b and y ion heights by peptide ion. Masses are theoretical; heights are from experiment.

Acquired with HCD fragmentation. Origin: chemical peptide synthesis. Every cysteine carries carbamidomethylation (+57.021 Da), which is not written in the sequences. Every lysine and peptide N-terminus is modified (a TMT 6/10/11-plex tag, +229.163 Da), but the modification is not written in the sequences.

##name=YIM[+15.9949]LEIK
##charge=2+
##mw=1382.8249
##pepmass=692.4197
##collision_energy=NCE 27
376.276, 84% y1
393.234, 100% b1
489.360, 91% y2
506.318, 88% b2
618.402, 43% y3
653.353, 43% b3
731.486, 46% y4
766.437, 19% b4
878.522, 47% y5
895.480, 60% b5
991.606, 55% y6
1008.564, 34% b6

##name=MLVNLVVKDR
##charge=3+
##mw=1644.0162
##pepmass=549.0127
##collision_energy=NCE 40
175.119, 100% y1
290.146, 6% y2
361.211, 34% b1
373.740, 7% y4(2+)
423.274, 4% y5(2+)
474.295, 51% b2
479.816, 6% y6(2+)
536.837, 5% y7(2+)
573.363, 41% b3
586.372, 14% y8(2+)
642.914, 21% y9(2+)
647.404, 7% y3
687.406, 81% b4
735.960, 38% b9(2+)
746.472, 38% y4
800.490, 31% b5
845.541, 14% y5
899.559, 18% b6
958.625, 8% y6
998.627, 9% b7
1072.668, 21% y7
1171.736, 10% y8
1284.820, 5% y9

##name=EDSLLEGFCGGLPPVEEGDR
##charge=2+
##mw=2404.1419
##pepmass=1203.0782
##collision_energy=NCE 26
175.119, 16% y1
347.167, 8% y3
474.240, 29% b2
476.210, 11% y4
561.272, 5% b3
605.253, 6% y5
674.356, 11% b4
787.440, 22% b5
801.374, 6% y7
898.427, 100% y8
916.482, 45% b6
973.504, 6% b7
1011.511, 4% y9
1068.532, 5% y10
1120.572, 13% b8
1125.553, 14% y11
1280.603, 7% b9
1285.584, 17% y12
1337.625, 4% b10
1394.646, 11% b11
1432.653, 9% y13
1489.674, 45% y14
1507.730, 87% b12
1618.717, 16% y15
1731.801, 7% y16
1929.947, 7% b16
1931.917, 15% y18